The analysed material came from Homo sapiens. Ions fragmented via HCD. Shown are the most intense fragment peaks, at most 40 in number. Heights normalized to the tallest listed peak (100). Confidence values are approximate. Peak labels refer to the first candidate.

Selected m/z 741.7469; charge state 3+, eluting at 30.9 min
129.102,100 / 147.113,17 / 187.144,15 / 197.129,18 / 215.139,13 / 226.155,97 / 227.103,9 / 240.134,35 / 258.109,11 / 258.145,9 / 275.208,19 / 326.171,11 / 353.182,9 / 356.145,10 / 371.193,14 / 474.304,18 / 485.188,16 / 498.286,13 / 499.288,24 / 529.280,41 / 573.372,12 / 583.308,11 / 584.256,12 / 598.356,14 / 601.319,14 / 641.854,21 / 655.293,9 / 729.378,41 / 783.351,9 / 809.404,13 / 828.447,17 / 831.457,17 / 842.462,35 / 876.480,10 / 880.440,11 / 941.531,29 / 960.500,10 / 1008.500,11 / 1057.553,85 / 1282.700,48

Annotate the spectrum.
147.11 = y1 +K, 275.21 = y2 +K, 474.30 = y4 +AQ, 573.37 = y5 +V, 831.46 = y7 +EE, 960.50 = y8 +E, 1057.55 = y9 +P, 529.28 = y9²⁺, 1282.70 = y11 +PK, 641.85 = y11²⁺, 876.48 = y15²⁺, 215.14 = b2 +LT, 601.32 = b5 +EKE, 729.38 = b6 +Q, 842.46 = b7 +I, 941.53 = b8 +V, 129.10 = y1-H2O, 197.13 = b2-H2O, 326.17 = b3-H2O, 583.31 = b5-H2O, 187.14 = a2, 226.16 = internal PK, 227.10 = internal PE, 240.13 = internal EK-H2O, 258.11 = internal EQ, 258.15 = internal EK, 353.18 = internal EQI-H2O, 356.15 = internal PEE, 371.19 = internal EQI, 485.19 = internal PEEE, 499.29 = internal KEQI, 584.26 = internal PEEEV, 655.29 = internal PEEEVA

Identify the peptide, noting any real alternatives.
1. LTEKEQIVPKPEEEVAQKK (prob. 0.99)

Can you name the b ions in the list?
b2, b5, b6, b7 and b8.

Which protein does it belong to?
Large ribosomal subunit protein uL22 (RPL17, P18621), residues 150 to 168.

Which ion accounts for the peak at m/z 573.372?
That peak, m/z 573.372, is y5: the last 5 residues (VAQKK), charge 1+.